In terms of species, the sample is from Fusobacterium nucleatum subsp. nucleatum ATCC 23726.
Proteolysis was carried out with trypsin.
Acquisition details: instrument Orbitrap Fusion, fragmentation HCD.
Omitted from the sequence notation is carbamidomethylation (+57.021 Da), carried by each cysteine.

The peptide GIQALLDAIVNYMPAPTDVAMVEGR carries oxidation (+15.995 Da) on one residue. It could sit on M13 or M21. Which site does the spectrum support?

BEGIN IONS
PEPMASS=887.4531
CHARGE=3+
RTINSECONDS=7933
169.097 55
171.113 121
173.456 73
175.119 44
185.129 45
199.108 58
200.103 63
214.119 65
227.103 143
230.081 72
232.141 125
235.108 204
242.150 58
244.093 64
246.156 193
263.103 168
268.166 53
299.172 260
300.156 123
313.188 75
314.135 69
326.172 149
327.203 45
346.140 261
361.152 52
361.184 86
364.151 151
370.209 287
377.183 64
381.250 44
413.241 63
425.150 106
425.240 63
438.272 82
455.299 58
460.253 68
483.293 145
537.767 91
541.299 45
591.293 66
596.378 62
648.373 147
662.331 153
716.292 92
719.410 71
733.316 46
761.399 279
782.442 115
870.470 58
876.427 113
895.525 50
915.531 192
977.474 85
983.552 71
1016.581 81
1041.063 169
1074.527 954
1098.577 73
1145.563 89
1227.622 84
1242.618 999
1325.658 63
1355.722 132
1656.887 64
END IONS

y7 at 761.399, y10 at 1074.527 and y12 at 1242.618: consistent with M13, not with M21. GIQALLDAIVNYM[Oxidation]PAPTDVAMVEGR, modified at M13.

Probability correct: 0.99
Assignments: 1242.618 = y12 | 1074.527 = y10 | 370.209 = b4 | 761.399 = y7 | 299.172 = b3 | 662.331 = y6 | 483.293 = b5 | 232.141 = y2 | 300.156 = internal-LDA | 171.113 = b2 | 782.442 = b8 | 876.427 = y8 | 425.150 = internal-NYM[Oxidation] | 537.767 = y10^2 | 1145.563 = y11 | 361.184 = y3 | 977.474 = y9 | 313.188 = internal-IQA | 314.135 = internal-PTD | 460.253 = y4 | 591.293 = y5 | 214.119 = internal-VN | 377.183 = internal-VNY | 200.103 = internal-QA | 413.241 = internal-ALLD | 1325.658 = y13-CH4SO | 596.378 = b6 | 199.108 = internal-PT | 455.299 = a5 | 242.150 = internal-IQ | 169.097 = internal-PA | 895.525 = b9 | 185.129 = internal-AL | 327.203 = internal-IVN | 175.119 = y1